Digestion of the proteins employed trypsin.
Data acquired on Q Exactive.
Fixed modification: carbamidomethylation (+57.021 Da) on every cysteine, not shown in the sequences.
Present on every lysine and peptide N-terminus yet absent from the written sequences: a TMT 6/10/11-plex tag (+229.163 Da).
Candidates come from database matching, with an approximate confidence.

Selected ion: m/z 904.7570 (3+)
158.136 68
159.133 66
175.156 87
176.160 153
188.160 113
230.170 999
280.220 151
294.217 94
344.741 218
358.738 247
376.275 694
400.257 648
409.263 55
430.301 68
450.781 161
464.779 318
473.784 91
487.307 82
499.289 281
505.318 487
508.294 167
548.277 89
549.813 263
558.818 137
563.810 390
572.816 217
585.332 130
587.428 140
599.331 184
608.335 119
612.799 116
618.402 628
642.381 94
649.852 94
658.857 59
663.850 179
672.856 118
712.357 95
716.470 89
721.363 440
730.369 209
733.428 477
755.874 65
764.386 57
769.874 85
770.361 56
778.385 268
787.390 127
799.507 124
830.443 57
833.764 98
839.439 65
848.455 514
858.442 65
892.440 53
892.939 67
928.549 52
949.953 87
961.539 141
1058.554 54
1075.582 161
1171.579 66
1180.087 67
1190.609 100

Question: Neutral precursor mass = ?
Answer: 2711.249 Da, obtained as 3 × (m/z − 1.00728).

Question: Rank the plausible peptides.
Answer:
1. KET(ph)ES(ph)EAEDNLDDLEK 99%

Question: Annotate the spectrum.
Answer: 230.170 = whole tag, 294.217 = b1 2+, 358.738 = b2 2+, 376.275 = y1, 400.257 = b3-H3PO4 2+, 464.779 = b4-H3PO4 2+, 487.307 = y2-H2O, 505.318 = y2, 548.277 = b5-H3PO4 2+, 587.428 = b1, 612.799 = b6-H3PO4 2+, 618.402 = y3, 716.470 = b2, 733.428 = y4, 799.507 = b3-H3PO4, 830.443 = y5-H2O, 848.455 = y5, 928.549 = b4-H3PO4, 961.539 = y6, 1058.554 = y7-NH3, 1075.582 = y7, 1190.609 = y8

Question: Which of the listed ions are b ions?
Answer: b1 and b2.

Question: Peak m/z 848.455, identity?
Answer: m/z: 848.455 | Ion: y5 | Description: the last 5 residues (DDLEK), charge 1+